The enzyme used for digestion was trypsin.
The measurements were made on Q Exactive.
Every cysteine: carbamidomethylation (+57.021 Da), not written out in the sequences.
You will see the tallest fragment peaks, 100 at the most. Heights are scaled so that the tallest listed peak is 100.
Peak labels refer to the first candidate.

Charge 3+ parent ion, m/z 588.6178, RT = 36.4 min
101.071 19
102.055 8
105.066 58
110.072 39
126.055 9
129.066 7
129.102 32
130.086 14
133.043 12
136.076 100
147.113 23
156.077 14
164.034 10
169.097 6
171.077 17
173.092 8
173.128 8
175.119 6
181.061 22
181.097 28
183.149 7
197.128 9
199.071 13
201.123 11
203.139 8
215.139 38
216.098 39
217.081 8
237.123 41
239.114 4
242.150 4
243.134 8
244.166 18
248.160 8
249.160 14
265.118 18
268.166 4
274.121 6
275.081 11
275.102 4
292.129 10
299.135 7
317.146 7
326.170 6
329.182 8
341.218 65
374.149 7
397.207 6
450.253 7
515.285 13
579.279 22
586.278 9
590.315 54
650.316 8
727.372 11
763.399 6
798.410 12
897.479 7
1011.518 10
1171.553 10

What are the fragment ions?
Imm-Q at 101.071 | Imm-H at 110.072 | y(1)-18 at 129.102 | y(1)-17 at 130.086 | Imm-C(cam) at 133.043 | Imm-Y at 136.076 | y(1) at 147.113 | b(2)-17 at 199.071 | b(2) at 216.098 | y(2) at 248.160 | b(3)-18 at 299.135 | b(3) at 317.146 | int CNV at 374.149 | y(11)^2 at 586.278 | y(6) at 590.315 | y(7) at 727.372 | y(8) at 798.410 | y(9) at 897.479 | y(10) at 1011.518 | y(11) at 1171.553

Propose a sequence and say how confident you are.
#1 SQTYICNVAHPASSTK: 0.99

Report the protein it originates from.
Ig-like domain-containing protein (H9GZT5), residues 174 to 189; it is shared, with other genes numbering 2.

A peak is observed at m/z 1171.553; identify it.
That peak, m/z 1171.553, is y(11): the last 11 residues (CNVAHPASSTK), charge 1+.

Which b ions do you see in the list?
b2 and b3.